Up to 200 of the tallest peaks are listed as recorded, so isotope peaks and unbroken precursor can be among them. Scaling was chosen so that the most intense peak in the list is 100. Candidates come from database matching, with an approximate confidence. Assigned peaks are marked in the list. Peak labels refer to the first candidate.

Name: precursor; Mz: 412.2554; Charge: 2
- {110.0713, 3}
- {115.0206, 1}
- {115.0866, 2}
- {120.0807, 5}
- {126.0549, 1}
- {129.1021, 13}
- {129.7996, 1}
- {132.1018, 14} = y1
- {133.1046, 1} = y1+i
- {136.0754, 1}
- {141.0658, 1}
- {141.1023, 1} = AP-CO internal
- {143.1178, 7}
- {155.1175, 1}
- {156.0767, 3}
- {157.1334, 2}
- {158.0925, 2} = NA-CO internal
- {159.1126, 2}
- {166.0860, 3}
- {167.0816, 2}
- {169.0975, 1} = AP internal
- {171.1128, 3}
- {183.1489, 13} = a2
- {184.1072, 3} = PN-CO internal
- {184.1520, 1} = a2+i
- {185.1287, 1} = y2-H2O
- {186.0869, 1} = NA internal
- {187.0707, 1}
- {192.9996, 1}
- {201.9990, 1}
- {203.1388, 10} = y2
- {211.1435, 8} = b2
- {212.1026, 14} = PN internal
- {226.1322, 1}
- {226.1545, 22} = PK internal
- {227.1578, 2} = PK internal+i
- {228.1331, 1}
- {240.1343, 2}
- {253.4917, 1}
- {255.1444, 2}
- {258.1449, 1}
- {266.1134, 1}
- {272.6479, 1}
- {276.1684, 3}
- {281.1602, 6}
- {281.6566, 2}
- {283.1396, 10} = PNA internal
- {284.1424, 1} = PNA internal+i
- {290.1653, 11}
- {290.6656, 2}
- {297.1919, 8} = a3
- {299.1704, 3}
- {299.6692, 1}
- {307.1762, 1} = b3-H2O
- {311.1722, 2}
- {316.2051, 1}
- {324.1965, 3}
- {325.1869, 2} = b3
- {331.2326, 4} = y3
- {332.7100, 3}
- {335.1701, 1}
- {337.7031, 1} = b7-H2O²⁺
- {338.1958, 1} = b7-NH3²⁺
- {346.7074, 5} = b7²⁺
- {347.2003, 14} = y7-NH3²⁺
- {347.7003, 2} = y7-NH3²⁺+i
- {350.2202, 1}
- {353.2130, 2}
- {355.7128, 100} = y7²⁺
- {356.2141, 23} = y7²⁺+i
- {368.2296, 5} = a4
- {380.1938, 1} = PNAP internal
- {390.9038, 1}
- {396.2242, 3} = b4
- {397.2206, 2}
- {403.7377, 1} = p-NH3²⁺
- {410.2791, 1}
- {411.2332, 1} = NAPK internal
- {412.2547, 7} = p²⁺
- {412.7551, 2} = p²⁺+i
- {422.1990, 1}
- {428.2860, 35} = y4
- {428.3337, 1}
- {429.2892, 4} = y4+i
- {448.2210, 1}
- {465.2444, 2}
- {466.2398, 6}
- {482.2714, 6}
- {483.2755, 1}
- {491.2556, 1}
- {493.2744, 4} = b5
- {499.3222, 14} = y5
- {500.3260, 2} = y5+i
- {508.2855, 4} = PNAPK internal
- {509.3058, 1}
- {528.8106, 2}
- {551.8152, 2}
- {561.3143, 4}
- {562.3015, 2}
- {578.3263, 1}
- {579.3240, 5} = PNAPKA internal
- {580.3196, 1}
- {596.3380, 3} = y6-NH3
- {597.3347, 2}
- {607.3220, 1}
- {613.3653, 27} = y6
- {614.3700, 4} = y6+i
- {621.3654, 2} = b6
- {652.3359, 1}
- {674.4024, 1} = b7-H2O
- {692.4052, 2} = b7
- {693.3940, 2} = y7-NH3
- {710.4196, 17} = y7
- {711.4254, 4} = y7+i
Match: LPNAPKAL
Confidence in the match: 99%
Precursor mass error: -0.1 ppm | Explained intensity: 75% | Bonds covered: 7 of 7 | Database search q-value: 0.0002 | Protein match: ATP-dependent RNA helicase DDX1 (DDX1, Q92499) | Residues: 283-290 | Protein's organism: Homo sapiens | Order not fixed by the main ion series: none

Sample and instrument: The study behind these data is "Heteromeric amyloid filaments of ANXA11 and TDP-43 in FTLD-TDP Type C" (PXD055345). Organism: Homo sapiens. The protease used was chymotrypsin. MS instrument: Q Exactive Plus | fragmentation: HCD.